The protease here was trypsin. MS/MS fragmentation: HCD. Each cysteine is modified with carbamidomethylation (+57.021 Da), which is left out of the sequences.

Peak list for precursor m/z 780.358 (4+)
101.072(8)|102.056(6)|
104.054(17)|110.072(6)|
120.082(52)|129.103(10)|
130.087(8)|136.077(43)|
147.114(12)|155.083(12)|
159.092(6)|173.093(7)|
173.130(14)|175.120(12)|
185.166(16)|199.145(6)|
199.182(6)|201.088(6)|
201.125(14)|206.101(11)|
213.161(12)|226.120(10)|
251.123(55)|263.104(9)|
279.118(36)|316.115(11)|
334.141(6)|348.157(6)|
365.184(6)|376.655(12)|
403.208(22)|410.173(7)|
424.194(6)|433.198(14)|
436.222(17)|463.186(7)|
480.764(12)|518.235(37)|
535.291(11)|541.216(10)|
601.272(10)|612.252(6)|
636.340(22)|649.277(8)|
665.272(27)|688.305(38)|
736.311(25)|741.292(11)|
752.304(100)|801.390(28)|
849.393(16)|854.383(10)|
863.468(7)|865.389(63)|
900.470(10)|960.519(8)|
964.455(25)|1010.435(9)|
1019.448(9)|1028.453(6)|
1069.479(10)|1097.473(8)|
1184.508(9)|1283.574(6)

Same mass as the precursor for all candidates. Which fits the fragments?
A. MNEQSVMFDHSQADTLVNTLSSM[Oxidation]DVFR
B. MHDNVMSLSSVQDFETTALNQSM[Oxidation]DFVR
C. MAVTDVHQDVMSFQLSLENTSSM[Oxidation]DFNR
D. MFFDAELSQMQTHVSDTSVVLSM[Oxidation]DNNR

Answer: D (MFFDAELSQMQTHVSDTSVVLSM[Oxidation]DNNR). How many b and y ions does each candidate match? 1 for A, 2 for B, 4 for C and 16 for D.

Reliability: near certain
Peaks accounted for:
m/z 752.30: y6
m/z 865.39: y7
m/z 251.12: a2
m/z 120.08: imm. F
m/z 688.31: y6-CH4SO
m/z 518.24: y4
m/z 279.12: b2
m/z 801.39: y7-CH4SO
m/z 665.27: y5
m/z 964.46: y8
m/z 403.21: y3
m/z 104.05: imm. M
m/z 185.17: internal VL-CO
m/z 201.13: internal LS
m/z 173.13: internal LS-CO
m/z 433.20: y7^2+
m/z 376.66: y6^2+
m/z 175.12: y1
m/z 213.16: internal VL
m/z 741.29: b6
m/z 316.12: internal DAE
m/z 854.38: b7
m/z 541.22: b4
m/z 601.27: y5-CH4SO
m/z 1069.48: b9
m/z 1019.45: b18-H2O^2+
m/z 263.10: internal FD
m/z 101.07: imm. Q
m/z 463.19: internal FDAE
m/z 410.17: internal FFD
m/z 173.09: internal AE-CO
m/z 199.15: internal VV
m/z 612.25: b5
m/z 1028.45: b18^2+
m/z 110.07: imm. H
m/z 334.14: internal FDA
m/z 201.09: internal AE
m/z 424.19: y7-H2O^2+
m/z 102.06: imm. E